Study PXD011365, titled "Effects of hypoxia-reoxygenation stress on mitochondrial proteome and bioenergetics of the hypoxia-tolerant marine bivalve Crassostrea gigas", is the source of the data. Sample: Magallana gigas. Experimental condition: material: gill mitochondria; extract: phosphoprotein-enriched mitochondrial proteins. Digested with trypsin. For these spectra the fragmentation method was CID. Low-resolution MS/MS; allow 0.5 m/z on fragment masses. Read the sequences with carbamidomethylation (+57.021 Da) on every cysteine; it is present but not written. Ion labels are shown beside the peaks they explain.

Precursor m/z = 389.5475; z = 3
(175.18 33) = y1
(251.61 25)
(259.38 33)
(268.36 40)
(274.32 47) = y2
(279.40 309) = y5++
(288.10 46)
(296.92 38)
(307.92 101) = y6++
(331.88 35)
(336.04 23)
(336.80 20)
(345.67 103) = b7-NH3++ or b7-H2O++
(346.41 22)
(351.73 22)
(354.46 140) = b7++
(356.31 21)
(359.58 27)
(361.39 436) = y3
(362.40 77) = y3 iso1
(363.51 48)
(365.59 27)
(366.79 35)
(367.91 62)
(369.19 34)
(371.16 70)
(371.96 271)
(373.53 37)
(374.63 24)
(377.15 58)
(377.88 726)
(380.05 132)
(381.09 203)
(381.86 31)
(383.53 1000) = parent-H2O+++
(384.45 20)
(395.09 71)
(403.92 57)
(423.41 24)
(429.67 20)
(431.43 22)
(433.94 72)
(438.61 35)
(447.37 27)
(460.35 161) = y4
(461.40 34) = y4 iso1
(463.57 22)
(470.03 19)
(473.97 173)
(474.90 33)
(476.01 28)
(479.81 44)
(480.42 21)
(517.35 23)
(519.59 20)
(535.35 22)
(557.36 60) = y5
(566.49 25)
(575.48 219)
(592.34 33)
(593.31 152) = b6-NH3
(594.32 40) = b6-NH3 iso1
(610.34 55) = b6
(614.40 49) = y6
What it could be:
- QLHSSGPVSVR, 99%
Chemical formula: C49H83N17O16
Theoretical neutral mass: 1165.6204 Da
Precursor mass error: +0.3 ppm
Matched intensity: 47%
Bond coverage: 6 of 10
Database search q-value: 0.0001
Neutral mass: 1165.621 Da
Order taken from the database: Q1-S5